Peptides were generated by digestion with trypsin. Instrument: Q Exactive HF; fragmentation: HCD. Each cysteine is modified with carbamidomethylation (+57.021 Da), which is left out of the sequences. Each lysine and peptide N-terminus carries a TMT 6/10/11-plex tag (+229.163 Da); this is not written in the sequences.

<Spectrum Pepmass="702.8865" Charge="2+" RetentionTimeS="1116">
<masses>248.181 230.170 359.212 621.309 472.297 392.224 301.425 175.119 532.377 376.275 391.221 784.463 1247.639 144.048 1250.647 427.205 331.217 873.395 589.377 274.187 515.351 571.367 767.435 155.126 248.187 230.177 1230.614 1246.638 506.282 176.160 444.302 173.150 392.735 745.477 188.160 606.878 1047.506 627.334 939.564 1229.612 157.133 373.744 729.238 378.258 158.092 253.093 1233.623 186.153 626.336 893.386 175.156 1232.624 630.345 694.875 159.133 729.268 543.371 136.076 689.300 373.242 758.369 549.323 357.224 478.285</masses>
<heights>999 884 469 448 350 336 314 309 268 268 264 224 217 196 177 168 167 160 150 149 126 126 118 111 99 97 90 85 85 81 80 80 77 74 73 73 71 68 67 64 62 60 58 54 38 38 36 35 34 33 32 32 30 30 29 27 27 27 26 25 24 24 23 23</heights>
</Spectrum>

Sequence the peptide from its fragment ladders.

Converting the precursor at m/z 702.8865 (2+) to neutral mass gives 1403.758 Da.

y ladder as read from the C-terminus, with water plus a proton (19.018) as the base:
y1 376.275: +357.257 = K(+229.16)
y2 532.377: +156.102 = R
y4 784.463: +252.086 = a gap (could be D + H, in either order)
From the final y ion to the full peptide (MH+): 620.30 = an unassigned stretch

b series, N-terminal end first, starting from the mass of a proton (1.007):
b1 359.212: +358.205 = E with the terminal +229.16
b2 506.282: +147.070 = F
b3 621.309: +115.027 = D
b4 758.369: +137.060 = H
b5 873.395: +115.026 = D
What is left from the last b ion to MH+ less water: 513.36 = a gap (could be K(+229.16) + R, in either order)

The match is the peptide EFDHDRK. Its calculated mass is 1403.756 Da.

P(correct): 0.98
Fragment ions:
376.275 y_1+
532.377 y_2+
784.463 y_4+
392.735 y_4++
359.212 b_1+
506.282 b_2+
621.309 b_3+
758.369 b_4+
873.395 b_5+
515.351 y_2-NH3+
767.435 y_4-NH3+
331.217 a_1+
478.285 a_2+
230.170 cleaved tag